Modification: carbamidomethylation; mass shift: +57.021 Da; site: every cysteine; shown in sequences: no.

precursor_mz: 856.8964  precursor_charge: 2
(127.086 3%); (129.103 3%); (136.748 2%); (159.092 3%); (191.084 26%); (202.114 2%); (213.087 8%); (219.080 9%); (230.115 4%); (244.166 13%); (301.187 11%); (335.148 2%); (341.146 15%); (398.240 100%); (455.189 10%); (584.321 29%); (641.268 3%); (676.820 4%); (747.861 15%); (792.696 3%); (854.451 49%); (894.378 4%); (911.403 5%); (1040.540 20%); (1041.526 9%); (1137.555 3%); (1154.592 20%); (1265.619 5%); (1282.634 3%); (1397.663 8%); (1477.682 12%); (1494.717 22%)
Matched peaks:
| m/z | ion |
|---|---|
| 244.166 | y2 |
| 301.187 | y3 |
| 398.240 | y4 |
| 584.321 | y5 |
| 854.451 | y8 |
| 1040.540 | y9 |
| 1282.634 | y11 |
| 1397.663 | y12 |
| 1494.717 | y13 |
| 747.861 | y13++ |
| 219.080 | b2 |
| 129.103 | y1-H2O |
| 1137.555 | y10-NH3 |
| 1265.619 | y11-NH3 |
| 1477.682 | y13-NH3 |
| 191.084 | a2 |
| 213.087 | internal PD |
| 341.146 | internal PDQ |
| 455.189 | internal PDQN |
| 641.268 | internal PDQNW |
| 159.092 | imm(W) |
Peptide call: M[+15.9949]APDQNWGNVWPGPK
Match probability: 99%
Modified residues: oxidation on M1
Chemical formula: C77H109N21O22S
Monoisotopic mass: 1711.7777 Da
Share of listed intensity explained: 87%
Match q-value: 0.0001
Source protein: 28S ribosomal protein S35, mitochondrial (LOC113508990, A0A7E5X5V2)
Protein positions: 72-86
Measured neutral mass: 1711.778 Da
Order not fixed by the main ion series: M1-A2, Q5-N6, G8-V10, P14-K15

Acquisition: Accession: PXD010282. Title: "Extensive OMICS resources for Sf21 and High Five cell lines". Species listed for the study: Spodoptera frugiperda and Trichoplusia ni. Conditions of this sample: strain: High Five; material: cells; extract: tryptic peptides, high pH reversed-phase prefractionated; method: MaxQuant Andromeda peak list, HCD FTMS. The proteins underwent trypsin digestion. Peaks come from MaxQuant's processed lists, in which most multiply charged fragments are given as 1+.